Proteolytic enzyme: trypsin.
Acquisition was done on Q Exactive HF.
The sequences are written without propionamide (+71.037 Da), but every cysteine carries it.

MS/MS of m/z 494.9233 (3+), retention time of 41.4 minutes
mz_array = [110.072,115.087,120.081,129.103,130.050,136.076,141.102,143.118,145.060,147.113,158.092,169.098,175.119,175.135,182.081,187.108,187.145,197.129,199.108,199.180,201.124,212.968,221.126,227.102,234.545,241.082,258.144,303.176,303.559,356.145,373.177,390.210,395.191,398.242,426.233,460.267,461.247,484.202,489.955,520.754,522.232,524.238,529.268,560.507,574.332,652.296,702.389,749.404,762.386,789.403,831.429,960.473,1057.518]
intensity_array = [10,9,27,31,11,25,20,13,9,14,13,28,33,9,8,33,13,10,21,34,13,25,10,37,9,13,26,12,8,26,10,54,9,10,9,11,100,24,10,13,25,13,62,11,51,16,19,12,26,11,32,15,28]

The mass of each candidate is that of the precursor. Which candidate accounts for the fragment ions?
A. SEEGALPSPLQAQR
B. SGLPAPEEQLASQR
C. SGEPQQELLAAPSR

B fits best. Per candidate, the matched b and y ions number 2 for A, 13 for B and 2 for C.

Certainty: very strong
Fragment assignments: 175.119 [y1 +R]; 303.176 [y2 +Q]; 390.210 [y3 +S]; 461.247 [y4 +A]; 574.332 [y5 +L]; 702.389 [y6 +Q]; 831.429 [y7 +E]; 960.473 [y8 +E]; 1057.518 [y9 +P]; 529.268 [y9++]; 145.060 [b2 +SG]; 258.144 [b3 +L]; 426.233 [b5 +PA]; 158.092 [y1-NH3]; 373.177 [y3-NH3]; 520.754 [y9-NH3++]; 398.242 [a5]; 141.102 [PA-CO internal]; 169.098 [PA internal]; 199.108 [PE-CO internal]; 227.102 [PE internal]; 356.145 [PEE internal]; 395.191 [PAPE internal]; 484.202 [PEEQ internal]; 524.238 [PAPEE internal]; 652.296 [PAPEEQ internal]